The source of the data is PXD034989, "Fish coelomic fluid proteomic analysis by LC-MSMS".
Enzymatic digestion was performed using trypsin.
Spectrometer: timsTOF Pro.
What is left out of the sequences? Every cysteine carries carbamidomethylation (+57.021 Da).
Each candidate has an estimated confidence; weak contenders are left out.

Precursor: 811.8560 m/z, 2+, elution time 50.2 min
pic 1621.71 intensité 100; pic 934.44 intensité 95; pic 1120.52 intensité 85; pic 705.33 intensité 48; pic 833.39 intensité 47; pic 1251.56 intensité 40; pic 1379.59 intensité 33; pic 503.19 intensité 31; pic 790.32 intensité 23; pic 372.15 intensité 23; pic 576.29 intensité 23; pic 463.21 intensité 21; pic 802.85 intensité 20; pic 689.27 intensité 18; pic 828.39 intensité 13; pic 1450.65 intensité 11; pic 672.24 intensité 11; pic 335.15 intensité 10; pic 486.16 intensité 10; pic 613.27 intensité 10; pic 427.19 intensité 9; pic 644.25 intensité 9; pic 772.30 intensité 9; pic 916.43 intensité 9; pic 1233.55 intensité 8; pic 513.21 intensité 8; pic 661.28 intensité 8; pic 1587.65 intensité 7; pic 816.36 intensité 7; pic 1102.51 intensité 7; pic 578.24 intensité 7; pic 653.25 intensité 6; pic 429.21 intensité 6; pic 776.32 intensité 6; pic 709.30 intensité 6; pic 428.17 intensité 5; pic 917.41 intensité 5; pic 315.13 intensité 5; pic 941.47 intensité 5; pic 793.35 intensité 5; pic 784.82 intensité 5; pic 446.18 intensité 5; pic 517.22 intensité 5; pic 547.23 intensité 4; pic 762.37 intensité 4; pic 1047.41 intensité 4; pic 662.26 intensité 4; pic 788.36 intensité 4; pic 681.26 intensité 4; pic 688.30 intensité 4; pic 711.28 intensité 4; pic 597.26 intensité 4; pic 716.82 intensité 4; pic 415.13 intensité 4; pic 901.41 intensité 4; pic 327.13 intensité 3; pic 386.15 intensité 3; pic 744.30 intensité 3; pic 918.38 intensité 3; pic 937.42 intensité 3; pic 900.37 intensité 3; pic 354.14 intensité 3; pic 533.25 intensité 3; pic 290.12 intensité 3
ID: GDAQMWTQEIQCR
ID confidence: 99%
Modifications: only the fixed ones | Formula: C66H103N21O23S2 | Error: -0.2 ppm | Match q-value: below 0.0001 | Neutral mass: 1621.697 Da
Fragment assignments: 315.13 is DAQ internal, 335.15 is y2, 354.14 is b4-H2O, 372.15 is b4, 446.18 is y3-NH3, 463.21 is y3, 486.16 is b5-NH3, 503.19 is b5, 517.22 is AQMW internal, 547.23 is QMWT internal, 576.29 is y4, 672.24 is b6-NH3, 688.30 is y5-NH3, 689.27 is b6, 705.33 is y5, 716.82 is y11-H2O++, 772.30 is b7-H2O, 790.32 is b7, 802.85 is parent-H2O++, 816.36 is y6-NH3, 833.39 is y6, 900.37 is b8-H2O, 916.43 is y7-H2O, 917.41 is y7-NH3, 918.38 is b8, 934.44 is y7, 1047.41 is b9, 1102.51 is y8-H2O, 1120.52 is y8, 1233.55 is y9-H2O, 1251.56 is y9, 1450.65 is y11